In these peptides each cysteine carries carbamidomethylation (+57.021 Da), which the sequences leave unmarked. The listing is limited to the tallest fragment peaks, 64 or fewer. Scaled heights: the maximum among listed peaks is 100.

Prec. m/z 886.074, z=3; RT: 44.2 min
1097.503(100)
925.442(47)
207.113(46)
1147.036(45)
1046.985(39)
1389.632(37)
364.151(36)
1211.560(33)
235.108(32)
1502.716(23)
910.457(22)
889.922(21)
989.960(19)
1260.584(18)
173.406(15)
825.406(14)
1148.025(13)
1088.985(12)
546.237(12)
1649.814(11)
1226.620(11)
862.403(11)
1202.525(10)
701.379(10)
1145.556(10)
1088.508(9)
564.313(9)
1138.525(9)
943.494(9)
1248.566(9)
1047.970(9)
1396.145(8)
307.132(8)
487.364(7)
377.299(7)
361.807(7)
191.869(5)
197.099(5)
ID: SFEVTNEAEFIEDSDLEHLFER
How sure: 99%
Modified residues: none
Chemical formula: C117H170N28O43
Share of listed intensity explained: 77%
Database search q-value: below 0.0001
From protein: histidine kinase (mprB, A0A0D8FXP7)
Observed mass: 2655.200 Da
Order taken from the database: S1-F2, S14-D15, L16-E17, L19-R22
Peaks accounted for:
207.113: a2
235.108: b2
364.151: b3
564.313: y4
701.379: y5
825.406: y13 2+
889.922: y14 2+
925.442: y15 2+
943.494: y7
989.960: y16 2+
1046.985: y17 2+
1088.508: y18-H2O 2+
1088.985: y18-NH3 2+
1097.503: y18 2+
1138.525: y19-NH3 2+
1145.556: y9
1147.036: y19 2+
1211.560: y20 2+
1260.584: y10
1389.632: y11
1502.716: y12

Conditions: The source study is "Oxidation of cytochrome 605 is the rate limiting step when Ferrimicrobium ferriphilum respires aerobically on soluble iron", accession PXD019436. Biological source: Ferrimicrobium acidiphilum DSM 19497. Recorded for this sample: strain: DSM 19497; material: cells. Cleavage enzyme: trypsin. Instrument used: Orbitrap Fusion. Fragmentation used: HCD.